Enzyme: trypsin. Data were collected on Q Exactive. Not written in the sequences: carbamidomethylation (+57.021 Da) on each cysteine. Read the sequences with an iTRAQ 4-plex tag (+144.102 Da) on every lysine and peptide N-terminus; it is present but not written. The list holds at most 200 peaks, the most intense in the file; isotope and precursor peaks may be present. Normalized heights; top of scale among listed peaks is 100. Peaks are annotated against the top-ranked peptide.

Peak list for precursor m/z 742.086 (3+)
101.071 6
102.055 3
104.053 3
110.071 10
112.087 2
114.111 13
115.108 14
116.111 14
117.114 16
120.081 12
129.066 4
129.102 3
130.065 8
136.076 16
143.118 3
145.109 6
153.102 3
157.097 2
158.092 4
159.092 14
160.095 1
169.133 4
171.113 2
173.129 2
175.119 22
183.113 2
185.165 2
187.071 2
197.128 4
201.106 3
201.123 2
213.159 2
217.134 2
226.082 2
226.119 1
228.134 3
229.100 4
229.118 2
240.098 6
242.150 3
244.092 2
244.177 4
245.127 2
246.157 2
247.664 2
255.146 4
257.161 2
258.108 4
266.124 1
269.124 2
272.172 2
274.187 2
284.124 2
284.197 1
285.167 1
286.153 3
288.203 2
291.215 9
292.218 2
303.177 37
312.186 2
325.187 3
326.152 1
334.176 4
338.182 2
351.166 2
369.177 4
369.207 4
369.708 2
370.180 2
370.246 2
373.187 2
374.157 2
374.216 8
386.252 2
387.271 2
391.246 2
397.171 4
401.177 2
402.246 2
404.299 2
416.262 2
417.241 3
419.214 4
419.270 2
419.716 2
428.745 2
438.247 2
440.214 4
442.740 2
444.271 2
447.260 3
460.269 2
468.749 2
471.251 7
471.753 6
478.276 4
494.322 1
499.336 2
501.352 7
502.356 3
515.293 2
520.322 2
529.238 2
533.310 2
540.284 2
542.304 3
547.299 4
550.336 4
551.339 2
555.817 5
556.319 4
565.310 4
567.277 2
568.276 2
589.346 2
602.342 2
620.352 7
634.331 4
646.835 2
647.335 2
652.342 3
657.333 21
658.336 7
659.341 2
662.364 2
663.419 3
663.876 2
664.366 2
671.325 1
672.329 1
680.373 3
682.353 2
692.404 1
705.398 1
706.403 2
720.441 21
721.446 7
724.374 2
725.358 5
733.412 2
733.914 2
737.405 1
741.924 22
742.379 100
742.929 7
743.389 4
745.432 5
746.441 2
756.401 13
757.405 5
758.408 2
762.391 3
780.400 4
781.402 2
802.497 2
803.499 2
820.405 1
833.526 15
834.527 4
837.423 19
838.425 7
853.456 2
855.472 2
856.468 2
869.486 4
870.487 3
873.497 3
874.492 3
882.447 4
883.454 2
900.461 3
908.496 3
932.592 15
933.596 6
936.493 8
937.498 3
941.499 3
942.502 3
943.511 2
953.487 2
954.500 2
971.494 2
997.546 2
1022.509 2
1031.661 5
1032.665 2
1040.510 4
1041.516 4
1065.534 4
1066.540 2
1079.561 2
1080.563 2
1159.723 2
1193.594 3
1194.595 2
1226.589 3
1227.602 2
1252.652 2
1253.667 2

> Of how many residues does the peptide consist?
The peptide is 19 residues long.

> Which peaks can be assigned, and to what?
175.12 = y1+ | 274.19 = y2+ | 387.27 = y3+ | 550.34 = y4+ | 663.42 = y5+ | 720.44 = y6+ | 833.53 = y7+ | 932.59 = y8+ | 1031.66 = y9+ | 1159.72 = y10+ | 244.18 = b1+ | 391.25 = b2+ | 478.28 = b3+ | 565.31 = b4+ | 652.34 = b5+ | 780.40 = b6+ | 837.42 = b7+ | 936.49 = b8+ | 1065.53 = b9+ | 1193.59 = b10+ | 158.09 = y1-NH3+ | 257.16 = y2-NH3+ | 370.25 = y3-NH3+ | 533.31 = y4-NH3+ | 908.50 = y17-H2O++ | 460.27 = b3-H2O+ | 547.30 = b4-H2O+ | 634.33 = b5-H2O+ | 762.39 = b6-H2O+ | 284.20 = internal LGL | 334.18 = internal GLY | 447.26 = internal LGLY | 101.07 = imm(Q) | 102.06 = imm(E) | 112.09 = imm(R-NH3) | 120.08 = imm(F) | 136.08 = imm(Y) | 145.11 = tag ion | 114.11 = reporter ion | 115.11 = reporter ion | 116.11 = reporter ion | 117.11 = reporter ion | 551.34 = y4+ iso1 | 721.45 = y6+ iso1 | 781.40 = b6+ iso1 | 834.53 = y7+ iso1 | 838.43 = b7+ iso1 | 933.60 = y8+ iso1 | 937.50 = b8+ iso1 | 1032.67 = y9+ iso1 | 1066.54 = b9+ iso1 | 1194.60 = b10+ iso1

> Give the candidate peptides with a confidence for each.
VFSSSQGVEQVVLGLYIVR, probability 0.99